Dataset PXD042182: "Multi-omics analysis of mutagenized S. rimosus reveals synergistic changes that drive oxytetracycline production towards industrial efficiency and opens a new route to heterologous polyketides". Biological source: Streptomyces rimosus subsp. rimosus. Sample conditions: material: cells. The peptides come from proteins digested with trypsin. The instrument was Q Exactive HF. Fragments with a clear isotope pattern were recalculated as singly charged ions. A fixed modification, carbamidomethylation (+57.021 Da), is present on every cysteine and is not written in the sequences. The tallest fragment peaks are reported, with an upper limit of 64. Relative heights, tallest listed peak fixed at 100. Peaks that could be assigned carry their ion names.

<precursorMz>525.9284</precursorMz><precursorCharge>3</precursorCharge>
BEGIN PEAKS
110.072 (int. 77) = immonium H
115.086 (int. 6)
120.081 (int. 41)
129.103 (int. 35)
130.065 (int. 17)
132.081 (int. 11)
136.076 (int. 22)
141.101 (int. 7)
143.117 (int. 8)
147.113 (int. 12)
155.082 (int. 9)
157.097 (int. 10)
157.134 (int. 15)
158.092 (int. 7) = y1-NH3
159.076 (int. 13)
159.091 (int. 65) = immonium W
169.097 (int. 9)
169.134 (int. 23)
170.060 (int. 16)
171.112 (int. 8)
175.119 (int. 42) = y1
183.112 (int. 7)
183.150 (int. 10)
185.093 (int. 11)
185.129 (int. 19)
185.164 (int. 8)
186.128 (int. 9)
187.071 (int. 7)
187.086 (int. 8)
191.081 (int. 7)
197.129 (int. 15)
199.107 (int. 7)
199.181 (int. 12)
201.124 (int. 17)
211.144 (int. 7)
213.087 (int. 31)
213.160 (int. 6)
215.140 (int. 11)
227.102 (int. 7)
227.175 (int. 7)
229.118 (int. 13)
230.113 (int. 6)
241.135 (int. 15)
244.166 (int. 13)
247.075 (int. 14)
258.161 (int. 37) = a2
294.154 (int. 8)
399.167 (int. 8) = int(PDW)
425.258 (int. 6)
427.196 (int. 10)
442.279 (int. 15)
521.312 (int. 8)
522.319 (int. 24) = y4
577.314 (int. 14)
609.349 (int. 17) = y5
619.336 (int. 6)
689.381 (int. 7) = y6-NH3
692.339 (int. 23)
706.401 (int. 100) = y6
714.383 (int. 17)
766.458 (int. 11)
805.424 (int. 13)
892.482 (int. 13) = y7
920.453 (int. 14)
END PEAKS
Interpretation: WVGEPDWPSPHIR (prob. 0.99)
PTMs: none
Share of listed intensity explained: 37%
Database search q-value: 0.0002
Protein: Cocaine esterase (cocE2, A0ABY3YVW6)
Species: Streptomyces rimosus
Neutral mass: 1574.763 Da